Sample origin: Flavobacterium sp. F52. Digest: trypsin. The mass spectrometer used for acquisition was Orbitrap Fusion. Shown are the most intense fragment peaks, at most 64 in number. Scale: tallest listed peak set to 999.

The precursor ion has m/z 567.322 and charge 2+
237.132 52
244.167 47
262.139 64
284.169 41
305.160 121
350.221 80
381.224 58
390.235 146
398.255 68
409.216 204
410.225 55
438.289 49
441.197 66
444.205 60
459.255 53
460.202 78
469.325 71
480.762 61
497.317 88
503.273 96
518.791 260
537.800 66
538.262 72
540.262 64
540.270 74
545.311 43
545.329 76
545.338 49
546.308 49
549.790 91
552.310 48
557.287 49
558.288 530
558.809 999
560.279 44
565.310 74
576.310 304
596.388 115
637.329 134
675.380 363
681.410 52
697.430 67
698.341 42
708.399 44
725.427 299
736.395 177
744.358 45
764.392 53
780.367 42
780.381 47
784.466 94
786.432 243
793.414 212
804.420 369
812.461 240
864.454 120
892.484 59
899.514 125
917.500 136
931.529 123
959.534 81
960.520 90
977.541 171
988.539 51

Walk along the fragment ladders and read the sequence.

At charge 2+, a precursor m/z of 567.322 gives a neutral mass of 1132.629 Da.

The y series is read from the C-terminus and starts from water plus a proton (19.018):
y? 409.216: +390.198 = an open gap
y? 538.262: +129.046 = E
y? 637.329: +99.067 = V
y? 736.395: +99.066 = V
y? 864.454: +128.059 = Q
y? 977.541: +113.087 = L/I
Last y -> MH+ (whole peptide): 156.10 = R

The b series goes from the N-terminus, and its starting value is a proton (1.007):
b? 398.255: +397.248 = an open gap
b? 497.317: +99.062 = V
b? 596.388: +99.071 = V
b? 725.427: +129.039 = E
b? 812.461: +87.034 = S
b? 959.534: +147.073 = F
The whole peptide (MH+ - H2O) lies 156.09 above the last b ion, matching R

Matched peptide: RLQVVESFR. Calculated mass: 1132.635 Da. Note that the steps do not separate L from I.

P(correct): 99%
Peaks accounted for:
y2-NH3: 305.160
b3-NH3: 381.224
b3: 398.255
y3: 409.216
a4: 469.325
y8-NH3++: 480.762
b4: 497.317
y4: 538.262
p-NH3++: 558.809
b5: 596.388
y5: 637.329
a6: 697.430
b6-NH3: 708.399
b6: 725.427
y6: 736.395
a7: 784.466
b7: 812.461
y7: 864.454
a8: 931.529
b8: 959.534
y8-NH3: 960.520
y8: 977.541